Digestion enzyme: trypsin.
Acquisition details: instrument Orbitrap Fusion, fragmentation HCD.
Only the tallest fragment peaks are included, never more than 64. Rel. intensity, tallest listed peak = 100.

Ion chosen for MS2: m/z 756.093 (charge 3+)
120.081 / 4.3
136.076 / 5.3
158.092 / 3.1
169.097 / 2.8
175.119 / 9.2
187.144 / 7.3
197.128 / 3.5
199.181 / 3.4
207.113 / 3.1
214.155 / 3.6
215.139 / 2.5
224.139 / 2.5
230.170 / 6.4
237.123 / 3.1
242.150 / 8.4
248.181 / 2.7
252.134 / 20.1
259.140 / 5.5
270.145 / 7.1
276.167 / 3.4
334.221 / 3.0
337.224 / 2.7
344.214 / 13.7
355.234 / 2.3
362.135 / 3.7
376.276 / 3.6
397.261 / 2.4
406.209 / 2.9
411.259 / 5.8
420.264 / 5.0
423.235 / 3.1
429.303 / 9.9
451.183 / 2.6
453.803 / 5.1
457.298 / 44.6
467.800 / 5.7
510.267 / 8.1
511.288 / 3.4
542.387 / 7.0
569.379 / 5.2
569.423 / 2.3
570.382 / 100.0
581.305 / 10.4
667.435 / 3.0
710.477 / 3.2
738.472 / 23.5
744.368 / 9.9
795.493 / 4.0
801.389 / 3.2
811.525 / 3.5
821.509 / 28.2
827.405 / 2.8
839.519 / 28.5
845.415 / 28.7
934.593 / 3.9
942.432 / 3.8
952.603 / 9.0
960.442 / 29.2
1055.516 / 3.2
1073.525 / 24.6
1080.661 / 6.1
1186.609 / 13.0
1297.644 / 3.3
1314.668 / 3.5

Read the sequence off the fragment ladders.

Charge 3+ and m/z 756.093 put the neutral mass of the precursor at 2265.257 Da.

y-ion series, C-terminus onward, starting at 19.018 (water plus a proton):
y1 175.119: +156.101 = R
y2 276.167: +101.048 = T
y3 423.235: +147.068 = F
y4 510.267: +87.032 = S
y5 581.305: +71.038 = A
y6 744.368: +163.063 = Y
y7 845.415: +101.047 = T
y8 960.442: +115.027 = D
y9 1073.525: +113.083 = L/I
y10 1186.609: +113.084 = L/I
y11 1314.668: +128.059 = Q
From the last y ion to the whole peptide (MH+): 951.60 = unidentified residues

The b series goes from the N-terminus, and its starting value is a proton (1.007):
b1 344.214: +343.207 = N with the terminal +229.16
b2 457.298: +113.084 = L/I
b3 570.382: +113.084 = L/I
b4 667.435: +97.053 = P
b5 738.472: +71.037 = A
b6 839.519: +101.047 = T
b7 952.603: +113.084 = L/I
b8 1080.661: +128.058 = Q

(tmt)-NLLPATLQLIDTYASFTR matches; calculated mass 2265.257 Da. Note that the steps do not separate L from I.

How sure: very high, 99%
Fragment matches: 175.119 y1, 276.167 y2, 423.235 y3, 510.267 y4, 581.305 y5, 744.368 y6, 845.415 y7, 960.442 y8, 1073.525 y9, 1186.609 y10, 1314.668 y11, 344.214 b1, 457.298 b2, 570.382 b3, 667.435 b4, 738.472 b5, 839.519 b6, 952.603 b7, 1080.661 b8, 158.092 y1-NH3, 259.140 y2-NH3, 406.209 y3-NH3, 827.405 y7-H2O, 942.432 y8-H2O, 1055.516 y9-H2O, 1297.644 y11-NH3, 821.509 b6-H2O, 934.593 b7-H2O, 429.303 a2, 542.387 a3, 710.477 a5, 811.525 a6, 169.097 int. PA, 187.144 int. TL-CO, 197.128 int. TL-H2O, 214.155 int. LQ-CO, 215.139 int. TL, 242.150 int. LQ, 252.134 int. PAT-H2O, 270.145 int. PAT, 355.234 int. LQL, 451.183 int. DTYA, 511.288 int. PATLQ, 120.081 imm(F), 136.076 imm(Y), 230.170 cleaved tag